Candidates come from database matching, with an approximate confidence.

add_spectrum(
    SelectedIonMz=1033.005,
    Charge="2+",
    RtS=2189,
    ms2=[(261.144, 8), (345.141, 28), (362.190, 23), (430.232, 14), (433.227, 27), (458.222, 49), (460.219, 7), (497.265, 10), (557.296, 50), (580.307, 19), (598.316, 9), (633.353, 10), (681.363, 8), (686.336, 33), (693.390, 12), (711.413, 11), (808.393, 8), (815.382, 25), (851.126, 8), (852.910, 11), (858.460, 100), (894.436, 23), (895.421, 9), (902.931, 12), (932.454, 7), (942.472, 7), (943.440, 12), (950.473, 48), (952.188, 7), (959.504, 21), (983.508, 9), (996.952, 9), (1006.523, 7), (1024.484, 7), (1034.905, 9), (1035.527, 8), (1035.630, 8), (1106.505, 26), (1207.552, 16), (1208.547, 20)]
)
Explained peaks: 261.144 (y2); 362.190 (y3); 433.227 (y4); 633.353 (y6); 858.460 (y8); 959.504 (y9); 345.141 (b3); 458.222 (b4); 557.296 (b5); 686.336 (b6); 815.382 (b7); 943.440 (b8); 1106.505 (b9); 1207.552 (b10); 942.472 (y9-NH3); 430.232 (a4); 1024.484 (parent-NH3^2+); 1208.547 (b10 isotope)
Candidate peptides:
#1 TNEIVEEQYTPQSLATLE - confident
PTMs: none; Calculated monoisotopic mass: 2063.9899 Da; Matched intensity: 65%; Taxon: Mus musculus

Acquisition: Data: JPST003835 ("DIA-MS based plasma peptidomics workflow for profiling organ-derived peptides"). Organism: Mus musculus. Sample details: material: pancreas; extract: endogenous peptide extract. The peptides were analyzed without enzymatic digestion. The peptides were measured on timsTOF HT.